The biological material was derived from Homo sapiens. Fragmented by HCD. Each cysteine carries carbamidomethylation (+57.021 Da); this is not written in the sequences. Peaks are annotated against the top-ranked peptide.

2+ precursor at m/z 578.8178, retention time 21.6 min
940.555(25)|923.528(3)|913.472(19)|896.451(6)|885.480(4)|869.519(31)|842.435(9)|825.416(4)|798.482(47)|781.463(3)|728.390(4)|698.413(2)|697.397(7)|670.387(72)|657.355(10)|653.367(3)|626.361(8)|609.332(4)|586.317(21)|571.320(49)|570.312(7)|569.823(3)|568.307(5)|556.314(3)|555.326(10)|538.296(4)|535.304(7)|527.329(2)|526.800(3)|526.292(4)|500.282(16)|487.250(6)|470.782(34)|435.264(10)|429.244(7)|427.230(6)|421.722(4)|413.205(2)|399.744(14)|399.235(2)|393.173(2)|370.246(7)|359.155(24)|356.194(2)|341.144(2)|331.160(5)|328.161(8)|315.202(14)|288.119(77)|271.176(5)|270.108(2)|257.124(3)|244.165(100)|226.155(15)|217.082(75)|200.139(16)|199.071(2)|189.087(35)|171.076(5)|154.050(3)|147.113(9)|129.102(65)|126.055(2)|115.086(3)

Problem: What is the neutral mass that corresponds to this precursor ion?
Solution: (m/z − 1.00728) × 2 = 1155.621 Da.

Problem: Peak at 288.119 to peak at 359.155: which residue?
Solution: Gap of 71.036 observed, consistent with residue mass 71.037 for alanine (A).

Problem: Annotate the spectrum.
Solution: 129.102: y1-H2O, 147.113: y1, 189.087: a2, 199.071: b2-H2O, 200.139: internal AK, 217.082: b2, 226.155: y2-H2O, 244.165: y2, 257.124: internal AAN, 270.108: b3-H2O, 271.176: internal AAK, 288.119: b3, 315.202: y3, 328.161: internal AANA, 331.160: a4, 341.144: b4-H2O, 356.194: internal VAAN, 359.155: b4, 370.246: internal AAKV, 399.744: y8 2+, 413.205: b9-NH3 2+, 421.722: b9 2+, 429.244: y4, 435.264: y9 2+, 470.782: y10 2+, 487.250: b5, 500.282: y5, 526.292: y11-H2O 2+, 535.304: y11 2+, 568.307: b6-H2O, 571.320: y6, 586.317: b6, 653.367: y7-NH3, 657.355: b7, 670.387: y7, 728.390: b8, 781.463: y8-NH3, 798.482: y8, 825.416: b9-NH3, 842.435: b9, 869.519: y9, 885.480: a10, 896.451: b10-NH3, 913.472: b10, 923.528: y10-NH3, 940.555: y10

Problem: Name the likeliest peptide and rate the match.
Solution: SEAAKVAANAPK (prob. 99%)

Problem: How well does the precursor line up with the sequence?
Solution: Error in ppm: -3.2 (calculated m/z 578.8197).

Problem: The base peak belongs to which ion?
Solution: m/z 244.165 is identified as y2, representing the last 2 residues (PK), charge 1+.

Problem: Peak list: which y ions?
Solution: y1, y2, y3, y4, y5, y6, y7, y8, y9, y10 and y11.

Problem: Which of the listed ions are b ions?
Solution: b2, b3, b4, b5, b6, b7, b8, b9 and b10.